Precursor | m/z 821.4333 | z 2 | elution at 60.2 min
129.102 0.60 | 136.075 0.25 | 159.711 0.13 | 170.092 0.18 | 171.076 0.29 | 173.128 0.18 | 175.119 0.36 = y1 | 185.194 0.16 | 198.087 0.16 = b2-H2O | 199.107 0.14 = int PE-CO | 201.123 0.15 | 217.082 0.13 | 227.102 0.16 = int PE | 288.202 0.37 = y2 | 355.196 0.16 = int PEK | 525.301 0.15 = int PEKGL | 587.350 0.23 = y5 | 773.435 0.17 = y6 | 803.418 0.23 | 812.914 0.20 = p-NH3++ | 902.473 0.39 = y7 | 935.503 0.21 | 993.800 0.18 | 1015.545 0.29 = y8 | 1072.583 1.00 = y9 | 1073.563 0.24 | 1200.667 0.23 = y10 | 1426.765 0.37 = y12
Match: QSPEKGLEWVAEIR
Estimated probability: 0.99
Competing matches: none found
Precursor error: -0.1 ppm
Backbone bonds with an ion: 9 of 13

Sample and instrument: The proteins were cleaved with trypsin. MS instrument: Q Exactive | fragmentation: HCD.